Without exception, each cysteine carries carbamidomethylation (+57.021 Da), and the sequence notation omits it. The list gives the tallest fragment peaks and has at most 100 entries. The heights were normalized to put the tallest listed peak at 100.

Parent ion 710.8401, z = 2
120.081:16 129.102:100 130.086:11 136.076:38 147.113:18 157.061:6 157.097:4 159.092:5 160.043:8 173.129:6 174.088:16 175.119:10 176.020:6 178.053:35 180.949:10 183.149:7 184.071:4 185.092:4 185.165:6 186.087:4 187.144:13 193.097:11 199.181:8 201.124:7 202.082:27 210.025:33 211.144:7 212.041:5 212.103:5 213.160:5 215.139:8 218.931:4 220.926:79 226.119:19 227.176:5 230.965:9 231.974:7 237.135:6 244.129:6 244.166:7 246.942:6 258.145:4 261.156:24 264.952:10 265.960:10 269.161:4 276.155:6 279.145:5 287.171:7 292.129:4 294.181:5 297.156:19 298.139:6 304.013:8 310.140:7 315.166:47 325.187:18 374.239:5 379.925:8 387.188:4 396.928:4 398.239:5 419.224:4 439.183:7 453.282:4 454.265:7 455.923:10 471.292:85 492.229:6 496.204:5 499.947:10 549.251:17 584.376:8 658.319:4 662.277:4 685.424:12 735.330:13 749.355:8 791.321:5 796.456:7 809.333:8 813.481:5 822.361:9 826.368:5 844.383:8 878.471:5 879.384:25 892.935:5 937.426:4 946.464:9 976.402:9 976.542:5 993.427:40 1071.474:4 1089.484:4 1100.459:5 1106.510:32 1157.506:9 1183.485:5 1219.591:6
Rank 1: NSLLNGSWGSEEK
Confidence: firm
Modifications: none
Chemical formula: C60H93N17O23
Theoretical neutral mass: 1419.6630 Da
Precursor mass error: +1.8 ppm
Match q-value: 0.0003
Taxon: Homo sapiens
Order not fixed by the main ion series: N1-S2, S10-E11
Matched peaks: 129.102 y1-H2O+, 130.086 y1-NH3+, 147.113 y1+, 159.092 W immonium, 174.088 a2+, 184.071 b2-H2O+, 202.082 b2+, 258.145 y2-H2O+, 276.155 y2+, 287.171 a3+, 297.156 b3-H2O+, 298.139 b3-NH3+, 315.166 b3+, 387.188 y3-H2O+, 398.239 internal LLNG, 492.229 y4+, 549.251 y5+, 735.330 y6+, 822.361 y7+, 879.384 y8+, 976.402 y9-NH3+, 993.427 y9+, 1089.484 y10-NH3+, 1106.510 y10+, 1219.591 y11+

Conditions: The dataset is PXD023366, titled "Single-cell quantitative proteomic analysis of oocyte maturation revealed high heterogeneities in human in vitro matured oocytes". Organism of origin: Homo sapiens. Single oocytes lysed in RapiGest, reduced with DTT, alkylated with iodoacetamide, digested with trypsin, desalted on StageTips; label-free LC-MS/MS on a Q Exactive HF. Conditions of this sample: material: oocyte (single cell); time: germinal vesicle stage; treatment: none (immature). The proteins were cleaved with trypsin. Data were collected with HCD fragmentation on Q Exactive HF.